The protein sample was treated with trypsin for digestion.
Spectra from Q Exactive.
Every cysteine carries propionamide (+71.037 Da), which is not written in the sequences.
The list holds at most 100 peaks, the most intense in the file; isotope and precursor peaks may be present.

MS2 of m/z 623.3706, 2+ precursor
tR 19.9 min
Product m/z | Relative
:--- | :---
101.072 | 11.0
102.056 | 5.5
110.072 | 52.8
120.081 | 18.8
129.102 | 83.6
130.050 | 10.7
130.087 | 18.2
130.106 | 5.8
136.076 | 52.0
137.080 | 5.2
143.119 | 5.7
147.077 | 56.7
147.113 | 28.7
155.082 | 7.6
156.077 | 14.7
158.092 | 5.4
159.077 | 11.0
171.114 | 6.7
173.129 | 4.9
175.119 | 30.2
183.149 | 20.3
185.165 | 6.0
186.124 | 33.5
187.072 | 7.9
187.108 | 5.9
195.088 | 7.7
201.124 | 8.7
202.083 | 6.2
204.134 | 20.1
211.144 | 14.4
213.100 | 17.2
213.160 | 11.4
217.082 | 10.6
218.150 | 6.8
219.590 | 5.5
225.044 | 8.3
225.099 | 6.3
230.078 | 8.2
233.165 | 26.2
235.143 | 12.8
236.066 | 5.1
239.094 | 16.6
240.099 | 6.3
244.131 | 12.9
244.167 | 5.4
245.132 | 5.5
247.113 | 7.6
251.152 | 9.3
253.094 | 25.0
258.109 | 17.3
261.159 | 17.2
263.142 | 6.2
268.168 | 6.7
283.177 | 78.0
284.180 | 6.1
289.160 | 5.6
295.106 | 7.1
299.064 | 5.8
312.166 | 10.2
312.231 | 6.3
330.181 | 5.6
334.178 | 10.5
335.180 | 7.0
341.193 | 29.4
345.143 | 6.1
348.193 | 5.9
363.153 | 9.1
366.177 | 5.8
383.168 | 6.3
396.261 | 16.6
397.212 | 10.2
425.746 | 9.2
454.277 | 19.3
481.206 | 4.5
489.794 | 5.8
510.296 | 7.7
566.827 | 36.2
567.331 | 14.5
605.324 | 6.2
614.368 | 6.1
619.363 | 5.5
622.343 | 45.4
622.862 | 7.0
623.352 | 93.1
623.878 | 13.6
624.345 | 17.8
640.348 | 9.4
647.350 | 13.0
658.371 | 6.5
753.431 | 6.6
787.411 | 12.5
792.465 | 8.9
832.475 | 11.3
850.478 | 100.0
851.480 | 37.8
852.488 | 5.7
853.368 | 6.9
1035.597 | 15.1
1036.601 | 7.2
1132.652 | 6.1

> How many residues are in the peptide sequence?
Length: 12 residues.

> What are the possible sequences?
- LPGKPLADIHGK 99%

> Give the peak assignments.
y1 +K = 147.113 | y2 +G = 204.134 | y3 +H = 341.193 | y4 +I = 454.277 | y6 +AD = 640.348 | y7 +L = 753.431 | y8 +P = 850.478 | y8 2+ = 425.746 | y9 2+ +K = 489.794 | y10 +G = 1035.597 | y11 +P = 1132.652 | y11 2+ = 566.827 | b2 +LP = 211.144 | b3 +G = 268.168 | b4 +K = 396.261 | b8 = 792.465 | y1-H2O = 129.102 | y1-NH3 = 130.087 | y2-H2O = 186.124 | y2-NH3 = 187.108 | y6-NH3 2+ = 312.166 | y8-H2O = 832.475 | a2 = 183.149 | precursor-H2O 2+ = 614.368 | int PGK = 283.177 | int DIH = 366.177 | int PLAD = 397.212 | int PLADI = 510.296 | int PLADIH = 647.350 | Imm-H = 110.072 | y1-H2O isotope = 130.106 | int PGK isotope = 284.180 | y11 2+ isotope = 567.331 | y8 isotope = 851.480 | y8 2nd isotope = 852.488 | y10 isotope = 1036.601

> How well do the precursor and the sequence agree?
m/z calculated: 623.3693. Resulting error: +2.0 ppm.

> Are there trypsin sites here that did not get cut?
Missed sites: 0.

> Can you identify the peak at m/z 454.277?
Peak at m/z 454.277, assigned y4: the last 4 residues (IHGK), charge 1+.